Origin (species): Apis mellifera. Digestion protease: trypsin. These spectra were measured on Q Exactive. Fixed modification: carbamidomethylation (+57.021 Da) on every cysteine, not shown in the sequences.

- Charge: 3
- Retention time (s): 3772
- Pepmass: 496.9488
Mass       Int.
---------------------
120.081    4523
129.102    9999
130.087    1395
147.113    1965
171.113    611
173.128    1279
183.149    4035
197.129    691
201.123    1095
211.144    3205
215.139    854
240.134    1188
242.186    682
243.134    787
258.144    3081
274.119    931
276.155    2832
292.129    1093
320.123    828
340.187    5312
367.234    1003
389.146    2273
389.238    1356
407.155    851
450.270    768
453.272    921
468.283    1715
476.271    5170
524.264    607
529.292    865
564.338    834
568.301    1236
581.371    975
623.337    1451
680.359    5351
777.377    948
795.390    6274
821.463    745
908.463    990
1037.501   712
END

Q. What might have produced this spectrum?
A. IKPLEIDGFSIEK
Assignment confidence: firm

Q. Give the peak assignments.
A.
* 129.102 = y1-H2O
* 795.390 = y7
* 680.359 = y6
* 340.187 = internal PLE
* 476.271 = y4
* 120.081 = imm F
* 183.149 = internal PL-CO
* 211.144 = internal PL
* 258.144 = y2-H2O
* 276.155 = y2
* 147.113 = y1
* 468.283 = internal KPLE
* 623.337 = y5
* 130.087 = y1-NH3
* 389.238 = y3
* 173.128 = internal SI-CO
* 568.301 = internal PLEID
* 201.123 = internal SI
* 292.129 = internal GFS
* 908.463 = y8
* 581.371 = b5
* 777.377 = y7-H2O
* 274.119 = internal GFS-H2O
* 453.272 = internal PLEI
* 215.139 = internal LE-CO
* 407.155 = internal DGFS
* 564.338 = b5-NH3
* 320.123 = internal DGF
* 243.134 = internal LE
* 1037.501 = y9
* 242.186 = b2

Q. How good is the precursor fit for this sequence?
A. Computed m/z 496.9485, giving +0.7 ppm error.

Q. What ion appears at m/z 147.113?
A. Peak at m/z 147.113, assigned y1: the last residue (K), charge 1+.